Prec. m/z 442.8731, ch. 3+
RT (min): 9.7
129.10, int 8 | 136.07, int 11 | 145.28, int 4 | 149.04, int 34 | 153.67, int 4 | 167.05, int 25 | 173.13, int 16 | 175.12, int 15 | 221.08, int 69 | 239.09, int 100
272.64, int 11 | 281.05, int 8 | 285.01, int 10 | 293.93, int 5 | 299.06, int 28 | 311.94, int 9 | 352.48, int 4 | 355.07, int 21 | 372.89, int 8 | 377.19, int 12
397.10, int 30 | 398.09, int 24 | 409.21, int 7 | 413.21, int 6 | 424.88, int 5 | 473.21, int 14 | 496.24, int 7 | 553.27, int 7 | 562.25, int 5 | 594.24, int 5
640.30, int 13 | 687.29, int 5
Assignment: SDRNVDSGSSFR (0.90)
Theoretical neutral mass: 1325.5960 Da
Intensity explained: 13%
Bond coverage: 6 of 11
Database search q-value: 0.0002
Residues whose order the peaks leave open: S1-N4, V5-D6, S10-F11
Peak annotations:
129.10, int 8 [unassigned] | 136.07, int 11 [unassigned] | 145.28, int 4 [unassigned] | 149.04, int 34 [unassigned] | 153.67, int 4 [unassigned] | 167.05, int 25 [unassigned] | 173.13, int 16 [unassigned] | 175.12, int 15 [y1] | 221.08, int 69 [unassigned] | 239.09, int 100 [unassigned]
272.64, int 11 [unassigned] | 281.05, int 8 [unassigned] | 285.01, int 10 [unassigned] | 293.93, int 5 [unassigned] | 299.06, int 28 [unassigned] | 311.94, int 9 [unassigned] | 352.48, int 4 [unassigned] | 355.07, int 21 [unassigned] | 372.89, int 8 [unassigned] | 377.19, int 12 [unassigned]
397.10, int 30 [unassigned] | 398.09, int 24 [unassigned] | 409.21, int 7 [y3] | 413.21, int 6 [unassigned] | 424.88, int 5 [unassigned] | 473.21, int 14 [b4] | 496.24, int 7 [y4] | 553.27, int 7 [y5] | 562.25, int 5 [unassigned] | 594.24, int 5 [unassigned]
640.30, int 13 [y6] | 687.29, int 5 [b6]

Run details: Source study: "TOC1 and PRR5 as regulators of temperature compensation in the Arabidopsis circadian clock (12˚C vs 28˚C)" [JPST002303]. Sample source (organism): Arabidopsis thaliana. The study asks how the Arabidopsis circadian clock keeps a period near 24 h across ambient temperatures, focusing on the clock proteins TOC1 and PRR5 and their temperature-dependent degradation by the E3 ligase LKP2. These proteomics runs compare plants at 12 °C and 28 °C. The digestion used trypsin. Acquisition details: instrument Orbitrap Exploris 480, fragmentation HCD.